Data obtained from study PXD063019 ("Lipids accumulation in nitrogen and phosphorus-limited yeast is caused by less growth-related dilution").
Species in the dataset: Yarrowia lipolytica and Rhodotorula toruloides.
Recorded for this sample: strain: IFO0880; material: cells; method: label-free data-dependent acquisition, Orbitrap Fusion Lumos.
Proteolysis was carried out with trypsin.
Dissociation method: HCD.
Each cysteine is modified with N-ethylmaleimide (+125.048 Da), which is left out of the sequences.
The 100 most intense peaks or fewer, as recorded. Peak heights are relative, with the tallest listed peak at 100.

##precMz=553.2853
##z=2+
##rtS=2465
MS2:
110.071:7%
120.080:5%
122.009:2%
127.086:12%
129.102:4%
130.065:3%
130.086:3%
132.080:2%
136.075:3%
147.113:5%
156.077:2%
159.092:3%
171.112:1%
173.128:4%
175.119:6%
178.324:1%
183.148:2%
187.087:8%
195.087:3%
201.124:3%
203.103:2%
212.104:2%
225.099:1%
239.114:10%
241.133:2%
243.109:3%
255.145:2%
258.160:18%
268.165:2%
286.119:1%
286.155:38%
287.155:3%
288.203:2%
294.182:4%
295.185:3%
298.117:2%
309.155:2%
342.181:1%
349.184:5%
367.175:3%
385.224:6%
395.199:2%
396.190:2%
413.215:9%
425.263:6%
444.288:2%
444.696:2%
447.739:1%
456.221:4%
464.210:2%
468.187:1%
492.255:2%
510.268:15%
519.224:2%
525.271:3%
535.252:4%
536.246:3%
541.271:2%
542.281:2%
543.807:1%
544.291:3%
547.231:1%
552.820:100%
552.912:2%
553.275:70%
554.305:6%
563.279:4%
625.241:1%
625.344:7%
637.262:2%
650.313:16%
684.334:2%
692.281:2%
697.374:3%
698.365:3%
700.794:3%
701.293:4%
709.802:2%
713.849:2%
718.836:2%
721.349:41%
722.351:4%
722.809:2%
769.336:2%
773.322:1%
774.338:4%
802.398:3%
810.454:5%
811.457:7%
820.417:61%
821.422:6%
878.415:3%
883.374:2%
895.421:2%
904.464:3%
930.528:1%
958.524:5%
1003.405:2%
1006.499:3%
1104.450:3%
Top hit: VWVASVDSSR [very strong]
Molecular formula: C48H76N14O16
Theoretical neutral mass: 1104.5564 Da
Precursor mass error: -0.3 ppm
Share of listed intensity explained: 33%
Bonds covered: 8 of 9
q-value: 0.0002
Order not shown by the fragments: none
Marked peaks:
immonium W: 159.09
int(VA): 171.11
y1: 175.12
a2: 258.16
b2: 286.16
y3: 349.18
b3: 385.22
y4: 464.21
y5: 563.28
y6: 650.31
y7: 721.35
y7+i: 722.35
y8: 820.42
y8+i: 821.42
y9: 1006.50